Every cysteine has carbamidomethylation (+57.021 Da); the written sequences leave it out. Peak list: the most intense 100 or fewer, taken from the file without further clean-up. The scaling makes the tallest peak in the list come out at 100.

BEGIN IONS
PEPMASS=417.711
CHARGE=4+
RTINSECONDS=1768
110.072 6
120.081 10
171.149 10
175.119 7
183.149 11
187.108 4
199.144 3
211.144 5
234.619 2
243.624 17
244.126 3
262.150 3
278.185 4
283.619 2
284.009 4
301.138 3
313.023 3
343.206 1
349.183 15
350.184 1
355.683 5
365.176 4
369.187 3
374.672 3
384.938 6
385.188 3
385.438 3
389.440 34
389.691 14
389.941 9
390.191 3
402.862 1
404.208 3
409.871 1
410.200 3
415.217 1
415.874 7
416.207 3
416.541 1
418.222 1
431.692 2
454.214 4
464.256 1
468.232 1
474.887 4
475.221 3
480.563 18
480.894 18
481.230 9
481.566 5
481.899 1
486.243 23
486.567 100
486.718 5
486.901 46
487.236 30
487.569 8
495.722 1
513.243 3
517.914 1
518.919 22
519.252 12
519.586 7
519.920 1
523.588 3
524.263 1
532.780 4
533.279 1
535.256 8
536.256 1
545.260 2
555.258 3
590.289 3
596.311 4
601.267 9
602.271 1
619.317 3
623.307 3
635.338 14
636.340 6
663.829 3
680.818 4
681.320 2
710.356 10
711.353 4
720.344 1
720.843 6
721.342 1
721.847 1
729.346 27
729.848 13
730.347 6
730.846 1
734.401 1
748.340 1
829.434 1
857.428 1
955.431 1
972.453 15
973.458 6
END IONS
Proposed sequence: LPPDRVGANFDHSSR, probability 99%
Calculated mass: 1666.8176 Da
Share of listed intensity explained: 69%
Protein: Centrosomal AT-AC splicing factor (CENATAC, Q86UT8)
Protein positions: 277-291
Taxon: Homo sapiens
Precursor neutral mass: 1666.815 Da
Fragment ions: {"486.567": "y(13)+++", "486.901": "y(13)+++ isotope", "389.440": "y(14)++++", "487.236": "y(13)+++ 2nd isotope", "729.346": "y(13)++", "486.243": "y(4)+", "518.919": "y(14)+++", "243.624": "y(4)++", "349.183": "y(3)+", "389.691": "y(14)++++ isotope", "729.848": "y(13)++ isotope", "519.252": "y(14)+++ isotope", "183.149": "a(2)+", "120.081": "immonium F", "601.267": "y(5)+", "389.941": "y(14)++++ 2nd isotope", "487.569": "y(13)+++ 3rd isotope", "519.586": "y(14)+++ 2nd isotope", "175.119": "y(1)+", "415.874": "y(11)+++", "110.072": "immonium H", "730.347": "y(13)++ 2nd isotope", "486.718": "y(9)-H2O++", "211.144": "b(2)+", "596.311": "internal PDRVGA", "365.176": "y(13)++++", "454.214": "y(12)+++", "680.818": "y(12)++", "623.307": "y(11)++", "301.138": "y(5)++", "262.150": "y(2)+", "374.672": "y(6)++", "416.207": "y(11)+++ isotope", "390.191": "y(14)++++ 3rd isotope", "369.187": "internal PDR", "244.126": "y(4)++ isotope", "681.320": "y(12)++ isotope", "431.692": "y(7)++", "234.619": "y(4)-H2O++", "545.260": "y(10)++", "519.920": "y(14)+++ 3rd isotope", "416.541": "y(11)+++ 2nd isotope", "720.344": "y(13)-H2O++", "602.271": "y(5)+ isotope", "748.340": "y(6)+", "495.722": "y(9)++", "350.184": "y(3)+ isotope", "730.846": "y(13)++ 3rd isotope", "468.232": "y(4)-H2O+"}

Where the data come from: The sample was obtained from Homo sapiens. Proteolysis was carried out with trypsin. Fragmentation was carried out by HCD.